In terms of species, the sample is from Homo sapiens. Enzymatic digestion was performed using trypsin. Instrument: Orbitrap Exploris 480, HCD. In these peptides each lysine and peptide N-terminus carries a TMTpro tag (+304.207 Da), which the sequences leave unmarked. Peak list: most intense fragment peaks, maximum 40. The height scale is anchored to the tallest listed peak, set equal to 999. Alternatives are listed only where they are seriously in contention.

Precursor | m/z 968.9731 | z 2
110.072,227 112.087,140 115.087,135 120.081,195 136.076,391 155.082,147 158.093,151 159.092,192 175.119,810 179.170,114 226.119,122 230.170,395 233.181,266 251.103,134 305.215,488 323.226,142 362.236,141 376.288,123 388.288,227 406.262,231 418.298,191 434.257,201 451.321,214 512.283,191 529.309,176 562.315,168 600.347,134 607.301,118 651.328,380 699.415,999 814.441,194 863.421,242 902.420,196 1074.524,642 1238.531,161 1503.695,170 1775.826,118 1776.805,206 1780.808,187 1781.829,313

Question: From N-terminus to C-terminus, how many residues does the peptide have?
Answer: Length: 15 residues.

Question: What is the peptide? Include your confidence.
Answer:
1. EGAWDMEDVAPTGVR - 99%

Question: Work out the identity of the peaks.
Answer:
imm R-NH3 112.087
y1-NH3+ 158.093
imm W 159.092
y1+ 175.119
whole tag 305.215
a1+ 406.262
b1+ 434.257
y5-NH3+ 512.283
y5+ 529.309
b3+ 562.315
y6+ 600.347
y7+ 699.415
y8+ 814.441
b5+ 863.421
y10+ 1074.524
b8+ 1238.531
y14+ 1503.695

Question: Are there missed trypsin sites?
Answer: No.

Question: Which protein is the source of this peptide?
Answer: PHD and RING finger domain-containing protein 1 (PHRF1, Q9P1Y6), residues 1433 to 1447.

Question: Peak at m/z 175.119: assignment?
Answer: The annotation at m/z 175.119 is y1+, which stands for the last residue (R), charge 1+.